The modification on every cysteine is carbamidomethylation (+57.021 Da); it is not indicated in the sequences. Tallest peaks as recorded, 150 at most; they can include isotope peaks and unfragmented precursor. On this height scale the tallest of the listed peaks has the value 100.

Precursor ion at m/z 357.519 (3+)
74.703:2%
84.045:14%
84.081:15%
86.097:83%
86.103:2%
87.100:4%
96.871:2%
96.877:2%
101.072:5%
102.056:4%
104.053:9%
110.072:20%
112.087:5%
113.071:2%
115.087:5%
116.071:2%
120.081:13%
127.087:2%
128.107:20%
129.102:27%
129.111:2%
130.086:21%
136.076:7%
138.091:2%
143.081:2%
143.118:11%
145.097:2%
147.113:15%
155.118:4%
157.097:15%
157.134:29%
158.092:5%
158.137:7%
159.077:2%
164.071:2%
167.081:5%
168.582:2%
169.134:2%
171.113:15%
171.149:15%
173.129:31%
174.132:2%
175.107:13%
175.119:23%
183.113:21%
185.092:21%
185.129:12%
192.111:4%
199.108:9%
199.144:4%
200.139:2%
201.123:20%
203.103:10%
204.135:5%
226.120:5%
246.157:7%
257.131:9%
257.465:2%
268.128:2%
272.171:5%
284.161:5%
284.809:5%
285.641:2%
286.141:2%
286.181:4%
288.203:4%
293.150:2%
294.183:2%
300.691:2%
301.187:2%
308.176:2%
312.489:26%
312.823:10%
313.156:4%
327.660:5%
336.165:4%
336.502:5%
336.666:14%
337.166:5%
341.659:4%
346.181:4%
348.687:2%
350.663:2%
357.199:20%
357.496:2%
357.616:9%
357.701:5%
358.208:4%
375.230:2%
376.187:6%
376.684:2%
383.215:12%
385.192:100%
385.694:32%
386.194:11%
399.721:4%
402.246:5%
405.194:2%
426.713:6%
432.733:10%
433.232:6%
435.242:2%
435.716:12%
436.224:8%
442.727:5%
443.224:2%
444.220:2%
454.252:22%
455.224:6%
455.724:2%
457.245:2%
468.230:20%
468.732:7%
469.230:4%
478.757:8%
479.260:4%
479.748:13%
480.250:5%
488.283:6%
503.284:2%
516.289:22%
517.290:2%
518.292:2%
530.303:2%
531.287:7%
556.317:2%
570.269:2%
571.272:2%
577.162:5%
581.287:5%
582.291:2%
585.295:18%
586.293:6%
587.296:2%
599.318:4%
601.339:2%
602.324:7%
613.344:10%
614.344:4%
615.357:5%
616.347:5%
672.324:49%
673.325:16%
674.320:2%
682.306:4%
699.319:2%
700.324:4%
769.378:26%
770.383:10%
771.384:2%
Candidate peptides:
* VTTPSMAHAR: 0.99
Modifications: none; Molecular formula: C44H75N15O14S; Monoisotopic mass: 1069.5339 Da; Share of listed intensity explained: 40%; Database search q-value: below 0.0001; Neutral mass: 1069.535 Da; Stretches of unproven order: V1-T2
Peak labels: 175.119 y1 +R | 246.157 y2 +A | 383.215 y3 +H | 192.111 y3++ | 454.252 y4 +A | 585.295 y5 +M | 293.150 y5++ | 672.324 y6 +S | 336.666 y6++ | 769.378 y7 +P | 385.192 y7++ | 257.131 y7+++ | 435.716 y8++ +T | 201.123 b2 +VT | 158.092 y1-NH3 | 327.660 y6-H2O++ | 376.187 y7-H2O++ | 426.713 y8-H2O++ | 183.113 b2-H2O | 284.161 b3-H2O | 173.129 a2 | 268.128 internal TPS-H2O | 286.141 internal TPS | 104.053 immonium M | 110.072 immonium H | 112.087 immonium R-NH3 | 174.132 a2 iso1 | 257.465 y7+++ iso1 | 337.166 y6++ iso1 | 385.694 y7++ iso1 | 386.194 y7++ iso2 | 586.293 y5 iso1 | 587.296 y5 iso2 | 673.325 y6 iso1 | 770.383 y7 iso1 | 771.384 y7 iso2

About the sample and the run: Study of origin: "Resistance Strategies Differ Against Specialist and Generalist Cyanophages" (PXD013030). Recorded for this sample: organism: Synechococcus; treatment: cyanophage infection. The digesting enzyme was trypsin. MS/MS on Q Exactive, fragmentation by HCD.